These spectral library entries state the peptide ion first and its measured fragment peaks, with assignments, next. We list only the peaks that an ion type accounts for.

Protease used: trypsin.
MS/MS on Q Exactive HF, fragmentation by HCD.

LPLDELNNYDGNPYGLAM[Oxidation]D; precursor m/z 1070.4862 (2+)
m/z 171.113 intensiteit 8.0 <GL internal>, m/z 183.150 intensiteit 10.5 <a2>, m/z 211.145 intensiteit 11.4 <b2>, m/z 217.083 intensiteit 42.0 <y2-CH4SO>
m/z 219.081 intensiteit 55.9 <AM[Oxidation] internal>, m/z 233.129 intensiteit 29.6 <PY-CO internal>, m/z 242.151 intensiteit 18.4 <GLA internal>, m/z 261.124 intensiteit 17.1 <PY internal>
m/z 263.070 intensiteit 9.7 <y2-H2O>, m/z 281.081 intensiteit 100.0 <y2>, m/z 288.120 intensiteit 32.5 <y3-CH4SO>, m/z 318.146 intensiteit 50.6 <PYG internal>
m/z 326.172 intensiteit 20.9 <PLD internal>, m/z 352.118 intensiteit 73.4 <y3>, m/z 358.161 intensiteit 6.4 <LDE internal>, m/z 389.186 intensiteit 17.2 <GLAM[Oxidation] internal>
m/z 431.230 intensiteit 14.6 <PYGL internal>, m/z 439.257 intensiteit 10.5 <b4>, m/z 455.215 intensiteit 20.8 <PLDE internal>, m/z 458.226 intensiteit 10.4 <y5-CH4SO>
m/z 465.203 intensiteit 8.3 <y4>, m/z 502.267 intensiteit 15.6 <PYGLA internal>, m/z 522.225 intensiteit 18.3 <y5>, m/z 540.308 intensiteit 6.9 <a5>
m/z 550.292 intensiteit 6.4 <b5-H2O>, m/z 568.299 intensiteit 29.3 <b5>, m/z 649.301 intensiteit 6.8 <PYGLAM[Oxidation] internal>, m/z 653.391 intensiteit 8.5 <a6>
m/z 681.387 intensiteit 11.3 <b6>, m/z 682.341 intensiteit 11.0 <PLDELN internal>, m/z 685.288 intensiteit 5.3 <y6>, m/z 718.343 intensiteit 19.5 <y7-CH4SO>
m/z 782.341 intensiteit 58.4 <y7>, m/z 795.428 intensiteit 10.3 <b7>, m/z 892.446 intensiteit 6.7 <b8-NH3>, m/z 909.470 intensiteit 11.3 <b8>
m/z 1055.512 intensiteit 7.0 <b9-NH3>, m/z 1072.533 intensiteit 9.7 <b9>, m/z 1187.561 intensiteit 11.8 <b10>, m/z 1244.584 intensiteit 5.8 <b11>
m/z 1340.615 intensiteit 8.4 <b12-H2O>, m/z 1341.604 intensiteit 23.2 <b12-NH3>, m/z 1358.627 intensiteit 45.0 <b12>
Posterior probability: 99%

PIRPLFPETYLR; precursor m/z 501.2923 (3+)
m/z 120.081 intensiteit 100.0 <imm F>, m/z 136.076 intensiteit 18.1 <imm Y>, m/z 158.093 intensiteit 4.0 <y1-NH3>, m/z 175.120 intensiteit 29.1 <y1>
m/z 183.150 intensiteit 14.0 <a2>, m/z 199.108 intensiteit 14.7 <PE-CO internal>, m/z 211.145 intensiteit 6.6 <b2>, m/z 227.103 intensiteit 14.9 <PE internal>
m/z 265.119 intensiteit 4.5 <TY internal>, m/z 271.177 intensiteit 6.0 <y2-NH3>, m/z 288.204 intensiteit 7.1 <y2>, m/z 289.195 intensiteit 13.9 <b5²⁺>
m/z 350.220 intensiteit 4.7 <b3-NH3>, m/z 362.730 intensiteit 7.0 <b6²⁺>, m/z 367.247 intensiteit 15.1 <b3>, m/z 380.704 intensiteit 9.9 <y6-H2O²⁺>
m/z 389.709 intensiteit 22.3 <y6²⁺>, m/z 451.267 intensiteit 11.8 <y3>, m/z 549.389 intensiteit 22.1 <a5>, m/z 552.315 intensiteit 47.6 <y4>
m/z 577.383 intensiteit 52.7 <b5>, m/z 646.363 intensiteit 5.9 <y10²⁺>, m/z 663.347 intensiteit 12.4 <y5-H2O>, m/z 681.358 intensiteit 33.1 <y5>
m/z 696.457 intensiteit 33.6 <a6>, m/z 702.905 intensiteit 9.1 <y11²⁺>, m/z 724.452 intensiteit 42.9 <b6>, m/z 778.411 intensiteit 56.2 <y6>
Posterior probability: 99%

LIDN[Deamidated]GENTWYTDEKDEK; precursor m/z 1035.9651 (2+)
m/z 147.113 intensiteit 19.8 <y1>, m/z 159.092 intensiteit 6.0 <imm W>, m/z 199.181 intensiteit 100.0 <a2>, m/z 216.099 intensiteit 6.4 <NT internal>
m/z 227.176 intensiteit 30.6 <b2>, m/z 258.146 intensiteit 34.3 <y2-H2O>, m/z 276.155 intensiteit 36.3 <y2>, m/z 288.083 intensiteit 7.4 <DN[Deamidated]G internal>
m/z 302.099 intensiteit 7.8 <N[Deamidated]GE internal>, m/z 342.203 intensiteit 14.5 <b3>, m/z 373.172 intensiteit 6.5 <y3-H2O>, m/z 391.183 intensiteit 30.1 <y3>
m/z 417.125 intensiteit 11.2 <DN[Deamidated]GE internal>, m/z 457.231 intensiteit 6.9 <b4>, m/z 519.280 intensiteit 26.7 <y4>, m/z 630.312 intensiteit 9.6 <y5-H2O>
m/z 648.321 intensiteit 43.0 <y5>, m/z 763.349 intensiteit 29.8 <y6>, m/z 807.850 intensiteit 19.6 <y13²⁺>, m/z 846.383 intensiteit 6.7 <y7-H2O>
m/z 856.362 intensiteit 8.4 <y14-H2O²⁺>, m/z 864.396 intensiteit 60.3 <y7>, m/z 914.367 intensiteit 14.8 <y15-NH3²⁺>, m/z 922.878 intensiteit 23.0 <y15²⁺>
m/z 1009.450 intensiteit 10.5 <y8-H2O>, m/z 1027.457 intensiteit 96.0 <y8>, m/z 1195.524 intensiteit 6.8 <y9-H2O>, m/z 1213.540 intensiteit 51.6 <y9>
m/z 1296.587 intensiteit 6.1 <y10-H2O>, m/z 1314.589 intensiteit 30.1 <y10>, m/z 1428.628 intensiteit 20.7 <y11>, m/z 1557.675 intensiteit 7.0 <y12>
m/z 1614.698 intensiteit 18.0 <y13>, m/z 1729.727 intensiteit 13.9 <y14>, m/z 1827.731 intensiteit 6.8 <y15-NH3>, m/z 1844.753 intensiteit 21.7 <y15>
Posterior probability: 99%